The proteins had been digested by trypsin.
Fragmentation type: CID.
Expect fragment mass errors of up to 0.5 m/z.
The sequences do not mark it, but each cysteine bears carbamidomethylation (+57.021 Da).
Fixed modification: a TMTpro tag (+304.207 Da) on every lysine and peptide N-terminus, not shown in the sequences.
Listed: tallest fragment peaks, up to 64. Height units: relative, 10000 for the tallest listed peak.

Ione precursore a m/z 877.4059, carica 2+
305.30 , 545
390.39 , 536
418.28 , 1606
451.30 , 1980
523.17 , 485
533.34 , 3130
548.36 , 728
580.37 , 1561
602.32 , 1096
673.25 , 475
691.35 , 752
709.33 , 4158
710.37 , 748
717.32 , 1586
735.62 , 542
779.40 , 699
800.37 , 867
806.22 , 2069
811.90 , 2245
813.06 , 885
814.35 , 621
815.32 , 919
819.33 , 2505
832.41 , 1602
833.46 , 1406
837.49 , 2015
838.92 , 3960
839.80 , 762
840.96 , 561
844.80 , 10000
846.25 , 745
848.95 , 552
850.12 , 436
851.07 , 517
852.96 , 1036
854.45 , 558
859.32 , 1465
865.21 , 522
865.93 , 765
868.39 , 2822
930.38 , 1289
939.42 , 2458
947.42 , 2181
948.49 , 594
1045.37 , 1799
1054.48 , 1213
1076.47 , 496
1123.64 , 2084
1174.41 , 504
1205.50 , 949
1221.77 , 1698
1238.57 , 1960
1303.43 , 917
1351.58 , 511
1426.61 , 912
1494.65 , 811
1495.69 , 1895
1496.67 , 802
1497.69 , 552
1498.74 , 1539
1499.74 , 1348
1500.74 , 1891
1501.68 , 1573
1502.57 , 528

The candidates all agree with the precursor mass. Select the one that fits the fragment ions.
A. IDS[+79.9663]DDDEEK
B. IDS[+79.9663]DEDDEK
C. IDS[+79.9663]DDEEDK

Option A, IDS[+79.9663]DDDEEK. Matched b and y ions per candidate: 13 for A, 10 for B and 9 for C.

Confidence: confident
Annotated peaks: 709.33 y3, 533.34 b2, 868.39 prec-H2O++, 939.42 y5, 947.42 b6-H3PO4, 1123.64 y7-H3PO4, 451.30 y1, 1238.57 y8-H3PO4, 1045.37 b6, 418.28 b1, 832.41 b5-H3PO4, 717.32 b4-H3PO4, 580.37 y2, 930.38 b5, 1054.48 y6, 602.32 b3-H3PO4, 1205.50 b8-H3PO4, 815.32 b4, 1303.43 b8, 691.35 y3-H2O, 710.37 y3 M+1, 948.49 b6-H3PO4 M+1, 390.39 a1, 1174.41 b7, 1076.47 b7-H3PO4